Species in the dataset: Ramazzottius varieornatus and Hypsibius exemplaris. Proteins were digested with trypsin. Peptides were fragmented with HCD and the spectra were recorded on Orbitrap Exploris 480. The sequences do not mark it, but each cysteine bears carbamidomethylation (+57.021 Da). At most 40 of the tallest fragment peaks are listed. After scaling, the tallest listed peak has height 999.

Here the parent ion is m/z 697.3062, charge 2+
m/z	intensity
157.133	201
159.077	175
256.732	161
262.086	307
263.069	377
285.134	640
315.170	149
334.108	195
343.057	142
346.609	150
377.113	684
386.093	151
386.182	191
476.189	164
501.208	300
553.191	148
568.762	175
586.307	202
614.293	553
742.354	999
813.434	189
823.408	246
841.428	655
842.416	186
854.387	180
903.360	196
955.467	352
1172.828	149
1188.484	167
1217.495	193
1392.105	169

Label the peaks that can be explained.
553.191: y5
285.134: b2 +FH
386.182: b3 +T
501.208: b4 +D
614.293: b5 +I
742.354: b6 +Q
955.467: b8 +VN
159.077: y2-H2O
823.408: b7-H2O
262.086: internal-NM(ox)
263.069: internal-M(ox)D
334.108: internal-M(ox)DA
377.113: internal-NM(ox)D

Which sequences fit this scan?
FHTDIQVNM(ox)DAS (firm, 99%)

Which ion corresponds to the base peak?
Peak m/z 742.354 -> b6: the first 6 residues (FHTDIQ), charge 1+.